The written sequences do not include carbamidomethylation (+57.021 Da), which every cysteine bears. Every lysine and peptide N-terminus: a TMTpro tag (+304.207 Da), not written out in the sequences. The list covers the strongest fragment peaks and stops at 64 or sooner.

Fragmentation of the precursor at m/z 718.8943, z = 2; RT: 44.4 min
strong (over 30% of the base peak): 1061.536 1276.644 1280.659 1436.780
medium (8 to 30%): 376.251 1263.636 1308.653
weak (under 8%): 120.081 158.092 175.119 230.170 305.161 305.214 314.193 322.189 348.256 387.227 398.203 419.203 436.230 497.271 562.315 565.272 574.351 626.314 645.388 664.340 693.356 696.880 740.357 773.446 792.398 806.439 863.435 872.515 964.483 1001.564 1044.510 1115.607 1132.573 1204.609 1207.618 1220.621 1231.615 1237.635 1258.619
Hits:
#1 APTAQVENFR (almost certain, 99%)
PTMs: only the fixed ones; Chemical formula: C57[13C]7H102N16[15N]2O19; Theoretical neutral mass: 1435.7744 Da; Intensity explained: 46%; Bond coverage: 9 of 9; Measured neutral mass: 1435.774 Da; Order not shown by the fragments: none
Annotated peaks:
m/z 120.081: immonium F
m/z 158.092: y(1)-NH3+
m/z 175.119: y(1)+
m/z 305.161: y(2)-NH3+
m/z 305.214: tag ion
m/z 322.189: y(2)+
m/z 348.256: a(1)+
m/z 376.251: b(1)+
m/z 398.203: int(PTAQ)
m/z 419.203: y(3)-NH3+
m/z 436.230: y(3)+
m/z 497.271: int(PTAQV)
m/z 565.272: y(4)+
m/z 574.351: b(3)+
m/z 626.314: int(PTAQVE)
m/z 645.388: b(4)+
m/z 664.340: y(5)+
m/z 773.446: b(5)+
m/z 792.398: y(6)+
m/z 863.435: y(7)+
m/z 872.515: b(6)+
m/z 964.483: y(8)+
m/z 1001.564: b(7)+
m/z 1044.510: y(9)-NH3+
m/z 1061.536: y(9)+
m/z 1115.607: b(8)+
m/z 1436.780: p+

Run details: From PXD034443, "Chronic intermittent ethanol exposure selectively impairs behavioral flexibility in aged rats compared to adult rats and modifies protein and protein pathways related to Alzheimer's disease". The sample was obtained from Rattus norvegicus. Sample conditions: material: hippocampus; time: young adult (8 weeks old at start); tmt mix: ethanol gavage and water gavage rats; fraction: 20. Protease used: trypsin. The instrument in this experiment was Q Exactive HF.